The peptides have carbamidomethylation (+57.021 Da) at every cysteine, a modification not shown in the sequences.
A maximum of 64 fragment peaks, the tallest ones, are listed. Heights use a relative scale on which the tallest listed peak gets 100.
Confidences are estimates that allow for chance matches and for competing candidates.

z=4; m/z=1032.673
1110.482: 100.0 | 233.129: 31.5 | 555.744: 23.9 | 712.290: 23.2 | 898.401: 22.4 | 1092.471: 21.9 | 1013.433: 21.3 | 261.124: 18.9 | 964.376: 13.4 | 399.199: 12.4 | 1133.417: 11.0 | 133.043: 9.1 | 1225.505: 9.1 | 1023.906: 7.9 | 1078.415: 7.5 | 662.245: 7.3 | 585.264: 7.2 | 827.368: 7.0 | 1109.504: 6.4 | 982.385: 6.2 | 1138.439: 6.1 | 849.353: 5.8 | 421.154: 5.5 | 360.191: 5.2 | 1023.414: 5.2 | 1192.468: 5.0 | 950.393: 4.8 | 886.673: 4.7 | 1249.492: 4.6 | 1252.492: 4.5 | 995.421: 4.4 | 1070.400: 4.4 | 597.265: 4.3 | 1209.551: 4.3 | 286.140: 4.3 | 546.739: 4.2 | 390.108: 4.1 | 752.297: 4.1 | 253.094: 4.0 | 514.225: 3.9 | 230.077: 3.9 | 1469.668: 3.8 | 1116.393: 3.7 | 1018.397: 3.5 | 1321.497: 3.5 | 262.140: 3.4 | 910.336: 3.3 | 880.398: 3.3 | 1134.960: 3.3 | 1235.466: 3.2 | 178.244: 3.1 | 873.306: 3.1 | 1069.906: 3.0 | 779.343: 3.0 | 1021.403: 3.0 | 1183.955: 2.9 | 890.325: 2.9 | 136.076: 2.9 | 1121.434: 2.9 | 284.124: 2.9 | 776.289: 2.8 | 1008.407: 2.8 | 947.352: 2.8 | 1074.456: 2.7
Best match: IGDTCDNNQDIDEDGHQNNLDNCPYVPN(deam)ANQADHDK at M+1
Match confidence: 0.90
Modified residues: deamidation on N28
Molecular formula: C164H244N52O70S2
Backbone bonds with an ion: 22 of 35
Source protein: Thrombospondin-1 (THBS1, P07996)
Protein's organism: Homo sapiens
Precursor neutral mass: 4126.663 Da (M+1 peak)
Fragment matches: 133.043 (imm. C(cam)), 136.076 (imm. Y), 230.077 (int. DN), 233.129 (int. PY-CO), 253.094 (int. DH), 261.124 (int. PY), 262.140 (y2), 284.124 (int. PN(deam)A), 286.140 (b3), 360.191 (int. PYV), 390.108 (int. CDN), 399.199 (y3), 421.154 (int. CPY), 514.225 (y4), 546.739 (y10-H2O++), 555.744 (y10++), 585.264 (y5), 597.265 (int. PN(deam)ANQA), 662.245 (b6), 776.289 (b7), 827.368 (y7), 873.306 (b8-NH3), 880.398 (y8-H2O), 890.325 (b8), 898.401 (y8), 964.376 (b17++), 995.421 (y9-H2O), 1013.433 (y9), 1018.397 (b9), 1021.403 (b18++), 1069.906 (b19-NH3++), 1070.400 (b19-NH3++ isotope), 1078.415 (b19++), 1092.471 (y10-H2O), 1110.482 (y10), 1116.393 (b10-NH3), 1133.417 (b10), 1134.960 (b20++), 1183.955 (b21-NH3++), 1192.468 (b21++), 1209.551 (y11), 1249.492 (b22++), 1469.668 (y13)

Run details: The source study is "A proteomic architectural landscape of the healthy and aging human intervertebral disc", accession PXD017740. The sample comes from Homo sapiens. Experimental condition: material: intervertebral disc; extract: 4M guanidine hydrochloride extract, tryptic peptides; fraction: high pH reversed-phase fraction 2. Digestion of the proteins employed trypsin. Instrument: Orbitrap Fusion Lumos (fragmentation by HCD).